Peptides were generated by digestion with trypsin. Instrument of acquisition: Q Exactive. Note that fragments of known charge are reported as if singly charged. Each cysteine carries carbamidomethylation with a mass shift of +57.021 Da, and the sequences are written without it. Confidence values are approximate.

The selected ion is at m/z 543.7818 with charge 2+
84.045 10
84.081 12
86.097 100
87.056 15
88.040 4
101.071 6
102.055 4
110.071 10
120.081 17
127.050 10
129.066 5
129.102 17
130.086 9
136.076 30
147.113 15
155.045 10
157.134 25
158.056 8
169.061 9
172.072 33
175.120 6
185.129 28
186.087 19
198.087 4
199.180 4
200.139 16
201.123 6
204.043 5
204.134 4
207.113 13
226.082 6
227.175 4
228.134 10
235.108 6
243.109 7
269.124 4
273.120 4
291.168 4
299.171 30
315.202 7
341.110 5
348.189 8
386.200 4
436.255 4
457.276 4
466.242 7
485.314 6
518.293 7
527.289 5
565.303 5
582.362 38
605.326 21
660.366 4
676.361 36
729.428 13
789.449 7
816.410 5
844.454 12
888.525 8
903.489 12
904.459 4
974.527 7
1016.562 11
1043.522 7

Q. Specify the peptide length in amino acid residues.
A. Length: 11 residues.

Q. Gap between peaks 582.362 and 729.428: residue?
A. The gap amounts to 147.066; the matching residue is phenylalanine (F) at residue mass 147.068.

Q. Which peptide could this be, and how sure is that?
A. GNADFPPAAVK
ID confidence: 99%

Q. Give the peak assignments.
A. {"582.362": "y6", "172.072": "b2", "120.081": "immonium F", "129.102": "y1-H2O", "87.056": "immonium N", "147.113": "y1", "729.428": "y7", "844.454": "y8", "84.081": "immonium K-NH3", "155.045": "b2-NH3", "130.086": "y1-NH3", "243.109": "b3", "226.082": "b3-NH3", "341.110": "b4-NH3", "88.040": "immonium D", "436.255": "internal PPAAV"}

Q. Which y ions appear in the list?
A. y1, y6, y7 and y8.

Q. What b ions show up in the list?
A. b2 and b3.